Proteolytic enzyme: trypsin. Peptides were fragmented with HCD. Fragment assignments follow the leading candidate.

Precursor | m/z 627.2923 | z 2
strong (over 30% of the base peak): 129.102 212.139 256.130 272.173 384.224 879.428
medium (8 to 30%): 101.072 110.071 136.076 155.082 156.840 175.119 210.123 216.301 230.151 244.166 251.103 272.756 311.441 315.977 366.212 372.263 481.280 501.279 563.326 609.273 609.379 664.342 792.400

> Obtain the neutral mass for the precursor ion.
1252.570 Da; that is (m/z − 1.00728) times 2.

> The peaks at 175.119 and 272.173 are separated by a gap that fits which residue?
With a residue mass of 97.053, proline (P) matches the gap of 97.054.

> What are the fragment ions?
101.072 imm(Q); 136.076 imm(Y); 175.119 y1; 272.173 y2; 501.279 y4; 664.342 y5; 792.400 y6; 879.428 y7

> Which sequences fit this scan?
EGSTSQYTQPR
Match probability: 0.99
Other candidates: none

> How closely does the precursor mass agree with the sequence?
Referenced to the computed m/z of 627.2915, the error is +1.3 ppm.

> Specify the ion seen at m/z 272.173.
The peak at m/z 272.173 belongs to y2, i.e. the last 2 residues (PR), charge 1+.

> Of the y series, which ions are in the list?
y1, y2, y4, y5, y6 and y7.

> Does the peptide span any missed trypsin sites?
Count: 0.